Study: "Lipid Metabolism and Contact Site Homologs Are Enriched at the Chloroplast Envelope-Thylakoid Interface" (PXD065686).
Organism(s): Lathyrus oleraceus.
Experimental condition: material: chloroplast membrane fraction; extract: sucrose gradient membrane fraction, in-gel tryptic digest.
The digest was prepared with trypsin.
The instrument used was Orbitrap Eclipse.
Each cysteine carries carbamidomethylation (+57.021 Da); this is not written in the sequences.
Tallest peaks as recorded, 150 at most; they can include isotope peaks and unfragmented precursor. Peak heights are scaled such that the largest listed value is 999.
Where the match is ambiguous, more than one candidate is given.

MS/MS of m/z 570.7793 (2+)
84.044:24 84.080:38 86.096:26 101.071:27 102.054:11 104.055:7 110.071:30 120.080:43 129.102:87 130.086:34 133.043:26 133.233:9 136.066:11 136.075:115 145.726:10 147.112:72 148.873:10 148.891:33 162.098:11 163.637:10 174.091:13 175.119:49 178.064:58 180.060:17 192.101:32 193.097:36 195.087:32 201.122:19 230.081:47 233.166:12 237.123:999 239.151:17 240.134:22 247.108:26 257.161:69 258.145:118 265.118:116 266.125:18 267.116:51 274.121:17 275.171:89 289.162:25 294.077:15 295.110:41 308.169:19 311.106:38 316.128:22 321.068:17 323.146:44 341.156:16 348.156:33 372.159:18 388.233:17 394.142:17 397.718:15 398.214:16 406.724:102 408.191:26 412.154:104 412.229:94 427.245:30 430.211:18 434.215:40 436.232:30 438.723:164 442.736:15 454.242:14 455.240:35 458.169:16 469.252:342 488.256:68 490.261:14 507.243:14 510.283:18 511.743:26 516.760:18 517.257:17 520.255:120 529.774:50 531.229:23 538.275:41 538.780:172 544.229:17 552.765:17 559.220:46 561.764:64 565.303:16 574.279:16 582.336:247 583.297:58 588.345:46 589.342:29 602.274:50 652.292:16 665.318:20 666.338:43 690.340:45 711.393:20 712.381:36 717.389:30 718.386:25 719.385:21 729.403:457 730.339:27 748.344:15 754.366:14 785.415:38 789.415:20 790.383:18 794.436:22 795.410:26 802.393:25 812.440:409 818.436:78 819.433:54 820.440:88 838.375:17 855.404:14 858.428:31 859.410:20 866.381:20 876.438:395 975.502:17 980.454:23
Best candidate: TYM(+15.99)FIGHQK
Confidence: high
PTMs: oxidation on M3
Calculated mass: 1139.5434 Da
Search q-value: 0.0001
Order taken from the database: none
Annotated peaks: 84.044 Q-NH3 immonium, 84.080 K-NH3 immonium, 86.096 L/I immonium, 101.071 Q immonium, 110.071 H immonium, 120.080 F immonium, 129.102 y1-H2O, 130.086 y1-NH3, 136.075 Y immonium, 147.112 y1, 195.087 int. GH, 237.123 a2, 247.108 b2-H2O, 257.161 y2-H2O, 258.145 y2-NH3, 265.118 b2, 266.125 int. HQ, 267.116 int. M(+15.99)F-CO, 275.171 y2, 295.110 int. M(+15.99)F, 308.169 int. IGH, 311.106 int. YM(+15.99), 323.146 int. GHQ, 348.156 b3-CH4SO, 394.142 b3-H2O, 406.724 y7-CH4SO 2+, 408.191 int. M(+15.99)FI, 412.154 b3, 412.229 y3, 430.211 y7-NH3 2+, 436.232 int. IGHQ, 438.723 y7 2+, 455.240 int. FIGH, 469.252 y4, 488.256 y8-CH4SO 2+, 511.743 y8-NH3 2+, 520.255 y8 2+, 531.229 a4, 538.780 p-CH4SO 2+, 559.220 b4, 565.303 y5-NH3, 582.336 y5, 712.381 y6-NH3, 729.403 y6, 802.393 b7-CH4SO, 812.440 y7-CH4SO, 859.410 y7-NH3, 866.381 b7, 876.438 y7, 975.502 y8-CH4SO
Probable second peptide in the scan: CCTESLVNR (2+), giving 175.119 y1, 289.162 y2, 321.068 b2, 388.233 y3, 588.345 y5, 717.389 y6, 818.436 y7